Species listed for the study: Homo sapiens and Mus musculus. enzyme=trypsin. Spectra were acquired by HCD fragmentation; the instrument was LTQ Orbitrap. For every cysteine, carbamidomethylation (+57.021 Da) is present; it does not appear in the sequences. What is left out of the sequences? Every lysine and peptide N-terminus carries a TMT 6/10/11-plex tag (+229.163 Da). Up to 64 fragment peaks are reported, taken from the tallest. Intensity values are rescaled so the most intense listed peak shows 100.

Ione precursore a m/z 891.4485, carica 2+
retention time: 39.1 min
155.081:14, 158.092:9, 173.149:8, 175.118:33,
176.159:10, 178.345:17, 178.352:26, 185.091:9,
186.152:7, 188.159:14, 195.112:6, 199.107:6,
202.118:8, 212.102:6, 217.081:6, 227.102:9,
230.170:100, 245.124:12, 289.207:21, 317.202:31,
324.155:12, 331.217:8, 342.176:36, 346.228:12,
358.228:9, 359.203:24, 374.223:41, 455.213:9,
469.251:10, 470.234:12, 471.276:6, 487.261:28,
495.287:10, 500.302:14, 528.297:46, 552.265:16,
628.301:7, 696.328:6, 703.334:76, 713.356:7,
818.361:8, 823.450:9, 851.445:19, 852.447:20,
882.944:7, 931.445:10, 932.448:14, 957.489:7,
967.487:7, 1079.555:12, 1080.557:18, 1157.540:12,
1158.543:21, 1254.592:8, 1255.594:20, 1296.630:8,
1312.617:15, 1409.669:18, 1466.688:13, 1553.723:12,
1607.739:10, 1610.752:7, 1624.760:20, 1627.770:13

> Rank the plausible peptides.
SGPGPPELDSEQPSR
Assignment confidence: firm, 99%
Runners-up: none close

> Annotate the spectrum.
internal GP 155.081
y_1-NH3 158.092
y_1 175.118
internal PS 185.091
internal PP 195.112
internal PE-CO 199.107
internal GPG 212.102
internal SE 217.081
internal PE 227.102
cleaved tag 230.170
y_2-NH3 245.124
a_1 289.207
b_1 317.202
internal PPE 324.155
y_3-NH3 342.176
a_2 346.228
y_3 359.203
b_2 374.223
internal PELD 455.213
y_4-H2O 469.251
y_4-NH3 470.234
b_3 471.276
y_4 487.261
a_4 500.302
b_4 528.297
internal PPELD 552.265
y_13-NH3 2+ 696.328
y_6 703.334
y_7 818.361
a_7 823.450
b_7 851.445
b_7 isotope 852.447
y_8 931.445
b_9 1079.555
y_10 1157.540
y_11 1254.592

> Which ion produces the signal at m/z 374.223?
m/z 374.223 = b_2; the first 2 residues (SG), charge 1+.